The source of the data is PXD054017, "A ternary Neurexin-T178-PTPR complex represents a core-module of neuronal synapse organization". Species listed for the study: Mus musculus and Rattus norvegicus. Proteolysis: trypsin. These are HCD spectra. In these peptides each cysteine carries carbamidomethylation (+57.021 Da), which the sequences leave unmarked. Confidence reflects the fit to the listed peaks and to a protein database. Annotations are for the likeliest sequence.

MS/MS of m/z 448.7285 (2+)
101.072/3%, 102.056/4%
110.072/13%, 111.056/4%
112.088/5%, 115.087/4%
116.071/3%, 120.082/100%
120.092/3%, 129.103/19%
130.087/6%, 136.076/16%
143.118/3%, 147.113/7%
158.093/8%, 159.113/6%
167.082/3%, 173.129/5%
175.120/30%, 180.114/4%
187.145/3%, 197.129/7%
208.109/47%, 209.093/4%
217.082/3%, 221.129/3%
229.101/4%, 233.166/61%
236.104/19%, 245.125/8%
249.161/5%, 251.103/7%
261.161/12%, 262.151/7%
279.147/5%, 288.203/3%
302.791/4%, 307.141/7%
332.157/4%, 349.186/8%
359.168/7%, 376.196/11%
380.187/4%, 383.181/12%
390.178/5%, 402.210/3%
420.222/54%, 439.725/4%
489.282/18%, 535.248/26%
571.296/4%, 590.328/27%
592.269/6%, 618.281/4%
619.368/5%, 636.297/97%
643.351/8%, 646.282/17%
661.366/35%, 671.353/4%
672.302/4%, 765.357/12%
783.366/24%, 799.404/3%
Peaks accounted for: 175.120 (y1) | 262.151 (y2) | 349.186 (y3) | 420.222 (y4) | 535.248 (y5) | 636.297 (y6) | 783.366 (y7) | 261.161 (b2) | 158.093 (y1-NH3) | 245.125 (y2-NH3) | 332.157 (y3-NH3) | 402.210 (y4-H2O) | 618.281 (y6-H2O) | 765.357 (y7-H2O) | 383.181 (y7-H2O^2) | 233.166 (a2) | 439.725 (precursor-H2O^2) | 217.082 (int TD) | 112.088 (Imm-R-NH3) | 120.082 (Imm-F)
Sequences that fit:
- IFTDASSR (confidence 0.50)
- LFTDASSR (confidence 0.50)
I/L variants: identical fragment masses.
Neutral mass: 895.442 Da